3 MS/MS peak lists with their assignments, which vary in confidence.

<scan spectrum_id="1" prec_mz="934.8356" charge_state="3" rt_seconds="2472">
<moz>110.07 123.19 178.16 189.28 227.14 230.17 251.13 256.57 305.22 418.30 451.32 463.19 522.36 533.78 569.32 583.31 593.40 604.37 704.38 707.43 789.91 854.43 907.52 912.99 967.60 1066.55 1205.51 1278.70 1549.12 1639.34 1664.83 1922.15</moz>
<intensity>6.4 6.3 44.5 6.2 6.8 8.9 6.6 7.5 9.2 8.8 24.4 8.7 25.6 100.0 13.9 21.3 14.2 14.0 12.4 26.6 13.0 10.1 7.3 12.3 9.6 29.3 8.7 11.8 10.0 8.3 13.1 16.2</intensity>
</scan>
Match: (tmtpro)-LGEHN(-nh3)IDVLEGNEQFINAAK(tmtpro) - 70%
Precursor neutral mass: 2801.485 Da
Explained peaks: 110.07 [Imm-H], 305.22 [whole tag], 418.30 [b1], 451.32 [y1], 522.36 [y2], 533.78 [b7^2+], 583.31 [b8^2+], 593.40 [y3], 604.37 [b3], 704.38 [b10^2+], 707.43 [y4], 789.91 [b12^2+], 854.43 [b13^2+], 967.60 [y6], 1066.55 [b7], 1278.70 [b9]

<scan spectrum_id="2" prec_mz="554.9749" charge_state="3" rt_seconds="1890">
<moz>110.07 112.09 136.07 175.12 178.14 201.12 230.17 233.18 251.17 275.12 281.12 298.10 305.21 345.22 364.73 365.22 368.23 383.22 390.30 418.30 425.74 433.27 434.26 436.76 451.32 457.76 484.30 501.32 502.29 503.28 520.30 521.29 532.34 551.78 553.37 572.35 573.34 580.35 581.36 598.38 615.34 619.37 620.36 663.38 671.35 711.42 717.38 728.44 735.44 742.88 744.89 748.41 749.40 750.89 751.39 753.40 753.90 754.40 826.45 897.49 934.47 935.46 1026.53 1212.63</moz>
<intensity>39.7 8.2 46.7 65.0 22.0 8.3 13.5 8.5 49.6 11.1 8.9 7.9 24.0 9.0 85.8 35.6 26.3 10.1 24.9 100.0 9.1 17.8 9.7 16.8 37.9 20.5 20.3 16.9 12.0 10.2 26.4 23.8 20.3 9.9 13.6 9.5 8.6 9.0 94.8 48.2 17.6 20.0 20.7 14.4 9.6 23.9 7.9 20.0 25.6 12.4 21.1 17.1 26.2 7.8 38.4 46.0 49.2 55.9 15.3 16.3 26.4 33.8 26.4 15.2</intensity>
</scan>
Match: (tmtpro)-Q(deam)SVEADINGLRR - 95%
Modified residues: a TMTpro tag on the N-terminus and deamidation on Q1
Intensity explained: 31%
Precursor neutral mass: 1661.903 Da
Residues whose order the peaks leave open: A5-D6, I7-N8, G9-R11
Explained peaks: 112.09 [Imm-R-17], 175.12 [y1], 251.17 [y4^2+], 305.21 [whole tag], 364.73 [y6^2+], 434.26 [b1], 457.76 [y8^2+], 484.30 [y4-17], 501.32 [y4], 521.29 [b2], 620.36 [b3], 711.42 [y6-17], 749.40 [b4], 826.45 [y7-17], 897.49 [y8-17], 935.46 [b6], 1026.53 [y9-17], 1212.63 [y11-17]

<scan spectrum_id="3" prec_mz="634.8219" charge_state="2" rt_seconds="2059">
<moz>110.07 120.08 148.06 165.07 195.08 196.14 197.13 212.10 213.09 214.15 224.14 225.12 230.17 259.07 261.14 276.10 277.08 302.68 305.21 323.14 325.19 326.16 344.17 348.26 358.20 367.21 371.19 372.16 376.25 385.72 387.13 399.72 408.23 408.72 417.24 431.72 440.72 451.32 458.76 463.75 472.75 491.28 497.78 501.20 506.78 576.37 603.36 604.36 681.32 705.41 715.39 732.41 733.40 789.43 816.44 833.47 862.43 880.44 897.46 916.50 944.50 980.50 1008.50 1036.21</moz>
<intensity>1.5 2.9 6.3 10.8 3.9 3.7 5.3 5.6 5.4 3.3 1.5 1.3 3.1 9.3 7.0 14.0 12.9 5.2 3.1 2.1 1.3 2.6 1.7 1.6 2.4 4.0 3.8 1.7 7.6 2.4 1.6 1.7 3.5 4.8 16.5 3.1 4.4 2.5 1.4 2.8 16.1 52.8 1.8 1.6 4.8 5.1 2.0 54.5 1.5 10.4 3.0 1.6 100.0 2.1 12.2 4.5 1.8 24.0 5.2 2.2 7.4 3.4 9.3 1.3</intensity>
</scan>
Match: (tmtpro)-ADLEM(ox)QIE - 99%
Modified residues: a TMTpro tag on the N-terminus and oxidation on M5
Intensity explained: 69%
Precursor neutral mass: 1267.629 Da
Residues whose order the peaks leave open: none
Explained peaks: 148.06 [y1], 259.07 [EM(ox)-18 internal], 261.14 [y2], 276.10 [M(ox)Q internal], 277.08 [EM(ox) internal], 305.21 [whole tag], 348.26 [a1], 371.19 [y3-18], 376.25 [b1], 491.28 [b2], 576.37 [a3], 604.36 [b3], 705.41 [a4], 715.39 [b4-18], 733.40 [b4], 816.44 [b5-64], 862.43 [b5-18], 880.44 [b5], 944.50 [b6-64], 980.50 [a6], 1008.50 [b6]

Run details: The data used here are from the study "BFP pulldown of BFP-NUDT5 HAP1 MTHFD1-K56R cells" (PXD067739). The sample was obtained from Homo sapiens. BFP immunoprecipitation, FASP digestion, TMT labelling, pooling, high-pH fractionation into six fractions; nanoLC C18 30 min gradient on Orbitrap Fusion Lumos, DDA with HCD MS2 and a targeted inclusion list. Conditions of this sample: strain: HAP1; material: cells; genotype: MTHFD1 K56R; extract: BFP pulldown. For digestion, trypsin was used. Note that the data were acquired on Orbitrap Fusion Lumos with HCD fragmentation.